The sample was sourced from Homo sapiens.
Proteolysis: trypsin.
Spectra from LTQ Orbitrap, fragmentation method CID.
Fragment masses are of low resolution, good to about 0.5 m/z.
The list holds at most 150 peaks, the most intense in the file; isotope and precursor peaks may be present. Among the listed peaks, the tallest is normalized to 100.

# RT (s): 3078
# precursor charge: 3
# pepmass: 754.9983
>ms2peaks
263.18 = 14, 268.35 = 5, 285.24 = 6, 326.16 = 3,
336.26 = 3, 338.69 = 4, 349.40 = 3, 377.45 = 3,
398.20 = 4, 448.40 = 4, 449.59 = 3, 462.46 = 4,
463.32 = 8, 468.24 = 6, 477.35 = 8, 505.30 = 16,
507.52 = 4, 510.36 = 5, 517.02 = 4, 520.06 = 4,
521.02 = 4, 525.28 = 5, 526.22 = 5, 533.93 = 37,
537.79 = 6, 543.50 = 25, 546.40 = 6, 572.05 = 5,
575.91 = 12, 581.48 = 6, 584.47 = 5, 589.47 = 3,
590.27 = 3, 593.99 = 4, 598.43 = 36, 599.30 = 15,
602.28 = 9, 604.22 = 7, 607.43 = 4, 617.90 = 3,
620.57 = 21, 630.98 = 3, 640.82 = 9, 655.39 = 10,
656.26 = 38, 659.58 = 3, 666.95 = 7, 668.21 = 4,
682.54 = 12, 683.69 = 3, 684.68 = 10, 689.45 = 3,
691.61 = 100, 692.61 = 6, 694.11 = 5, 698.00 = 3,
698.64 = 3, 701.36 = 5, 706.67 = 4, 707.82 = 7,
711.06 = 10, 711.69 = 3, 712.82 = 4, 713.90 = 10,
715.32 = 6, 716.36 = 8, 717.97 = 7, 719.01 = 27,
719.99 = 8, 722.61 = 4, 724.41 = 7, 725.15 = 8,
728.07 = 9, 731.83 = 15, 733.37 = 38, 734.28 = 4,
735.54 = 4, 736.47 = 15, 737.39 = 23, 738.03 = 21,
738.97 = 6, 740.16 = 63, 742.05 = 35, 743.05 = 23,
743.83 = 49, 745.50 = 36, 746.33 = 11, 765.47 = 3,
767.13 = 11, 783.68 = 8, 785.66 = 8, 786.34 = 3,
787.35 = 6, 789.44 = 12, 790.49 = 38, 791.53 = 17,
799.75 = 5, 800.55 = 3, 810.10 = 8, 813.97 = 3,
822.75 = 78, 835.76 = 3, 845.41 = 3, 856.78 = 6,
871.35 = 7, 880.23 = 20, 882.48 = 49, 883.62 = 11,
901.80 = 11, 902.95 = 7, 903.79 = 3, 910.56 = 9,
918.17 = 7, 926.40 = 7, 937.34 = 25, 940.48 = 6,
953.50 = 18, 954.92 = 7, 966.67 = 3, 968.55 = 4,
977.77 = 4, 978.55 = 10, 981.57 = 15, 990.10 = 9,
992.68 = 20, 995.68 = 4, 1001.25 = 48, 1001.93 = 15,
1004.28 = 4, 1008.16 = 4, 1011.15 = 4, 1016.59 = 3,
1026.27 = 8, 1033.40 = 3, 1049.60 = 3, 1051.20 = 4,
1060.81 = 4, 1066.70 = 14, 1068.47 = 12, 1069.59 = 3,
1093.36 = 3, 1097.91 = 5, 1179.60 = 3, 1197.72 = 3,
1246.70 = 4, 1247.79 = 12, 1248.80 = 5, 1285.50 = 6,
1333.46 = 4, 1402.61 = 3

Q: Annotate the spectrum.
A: y2 at 263.18, y4 at 505.30, y9 at 1068.47, y13(2+) at 740.16, y14(2+) at 783.68, y17(2+) at 990.10, b2 at 285.24, b9 at 1066.70, b9(2+) at 533.93, b10(2+) at 598.43, b14(2+) at 822.75, b15(2+) at 880.23, b16(2+) at 937.34, b17(2+) at 1001.25, y5-18 at 602.28, b8(2+) or y8(2+) at 477.35, y11(2+) or b11(2+) at 656.26, b12-18(2+) or y12-18(2+) at 682.54, y12(2+) or b12(2+) at 691.61, y7 or b7 at 882.48, y8 or b8 at 953.50, y9 iso1 at 1069.59

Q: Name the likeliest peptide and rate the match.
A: FHEFHSPALEDADFDNKPM(ox) (very high, 99%)

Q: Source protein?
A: EH domain-containing protein 3 (EHD3, Q9NZN3), residues 42 to 60; number of other genes with the same peptide: 1.

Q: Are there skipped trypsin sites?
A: Missed cleavages: none.